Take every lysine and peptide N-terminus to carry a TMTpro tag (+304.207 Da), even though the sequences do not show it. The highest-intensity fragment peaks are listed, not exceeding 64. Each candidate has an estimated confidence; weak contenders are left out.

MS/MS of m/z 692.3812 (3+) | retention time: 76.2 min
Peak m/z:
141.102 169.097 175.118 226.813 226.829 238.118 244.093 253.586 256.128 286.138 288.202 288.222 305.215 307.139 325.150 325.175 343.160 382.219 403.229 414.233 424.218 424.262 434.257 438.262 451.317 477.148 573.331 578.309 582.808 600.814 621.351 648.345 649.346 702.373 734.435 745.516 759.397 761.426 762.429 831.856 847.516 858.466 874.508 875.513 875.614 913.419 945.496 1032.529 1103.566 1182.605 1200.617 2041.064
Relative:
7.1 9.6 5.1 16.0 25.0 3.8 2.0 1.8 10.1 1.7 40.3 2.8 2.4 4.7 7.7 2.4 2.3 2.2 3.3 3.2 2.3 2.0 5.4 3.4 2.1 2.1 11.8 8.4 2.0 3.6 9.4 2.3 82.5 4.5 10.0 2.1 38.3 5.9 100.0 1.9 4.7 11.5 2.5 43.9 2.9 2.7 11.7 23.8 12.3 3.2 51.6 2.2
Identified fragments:
m/z 175.118: y1
m/z 288.202: y2
m/z 403.229: y3
m/z 573.331: y5
m/z 702.373: y6
m/z 759.397: y7
m/z 858.466: y8
m/z 945.496: y9
m/z 1032.529: y10
m/z 1103.566: y11
m/z 1200.617: y12
m/z 600.814: y12^2+
m/z 434.257: b1
m/z 578.309: b3
m/z 649.346: b4
m/z 762.429: b5
m/z 875.513: b6
m/z 1182.605: y12-18
m/z 648.345: y13-18^2+
m/z 621.351: a4
m/z 734.435: a5
m/z 847.516: a6
m/z 141.102: internal PA-28
m/z 169.097: internal PA
m/z 238.118: internal PAS-18
m/z 244.093: internal GEG
m/z 256.128: internal PAS
m/z 286.138: internal VGE
m/z 343.160: internal PASS
m/z 305.215: intact tag
Assignment: ESGALLPASSVGEGLDLR
Certainty: 0.99
PTMs: only the fixed ones
Molecular formula: C83[13C]7H152N22[15N]2O31
Error: -0.6 ppm
Intensity explained: 84%
Bonds covered: 15 of 17
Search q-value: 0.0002
Protein's organism: Bdellovibrio bacteriovorus
Order taken from the database: S2-G3, G14-L15

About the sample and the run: The biological source of the sample is Bdellovibrio bacteriovorus HD100. Experimental condition: strain: HD100 and K-12 MG1655; material: cell pellet; genotype: wild type; medium: Ca/HEPES buffer. The proteins underwent trypsin digestion. For these measurements the instrument was Orbitrap Fusion Lumos.